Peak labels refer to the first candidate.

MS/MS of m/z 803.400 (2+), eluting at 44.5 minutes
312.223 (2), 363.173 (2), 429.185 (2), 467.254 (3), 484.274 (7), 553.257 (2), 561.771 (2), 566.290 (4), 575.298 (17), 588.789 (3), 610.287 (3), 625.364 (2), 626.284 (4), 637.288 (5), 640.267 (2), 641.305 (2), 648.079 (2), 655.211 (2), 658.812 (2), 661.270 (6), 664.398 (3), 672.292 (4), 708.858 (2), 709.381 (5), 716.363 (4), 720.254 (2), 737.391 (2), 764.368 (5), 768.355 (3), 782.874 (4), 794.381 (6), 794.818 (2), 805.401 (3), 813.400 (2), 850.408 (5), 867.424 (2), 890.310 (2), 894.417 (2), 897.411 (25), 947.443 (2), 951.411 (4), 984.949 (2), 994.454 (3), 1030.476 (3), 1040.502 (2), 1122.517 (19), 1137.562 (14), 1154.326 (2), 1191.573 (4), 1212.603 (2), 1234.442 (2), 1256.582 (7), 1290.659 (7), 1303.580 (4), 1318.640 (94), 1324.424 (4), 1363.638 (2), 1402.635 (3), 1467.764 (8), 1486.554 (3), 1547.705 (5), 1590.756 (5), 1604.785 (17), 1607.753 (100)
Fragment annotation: 484.274 [y5], 709.381 [y7 +PQ], 1040.502 [y10 +P[Oxidation]AM[Oxidation]], 1137.562 [y11 +P], 1363.638 [y13 +PE], 566.290 [b6], 897.411 [b9 +P[Oxidation]AM[Oxidation]], 994.454 [b10 +P], 1122.517 [b11 +Q], 561.771 [b11++], 610.287 [b12++ +P], 1318.640 [b13 +V], 553.257 [b11-NH3++], 794.381 [precursor-H2O++]
Possible identities:
1) GGKPEPP[Oxidation]AM[Oxidation]PQPVPTA [moderate]

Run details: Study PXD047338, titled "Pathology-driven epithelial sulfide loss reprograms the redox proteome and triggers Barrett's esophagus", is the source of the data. This one is from Homo sapiens. Proteolysis: trypsin. Recorded on timsTOF Pro 2.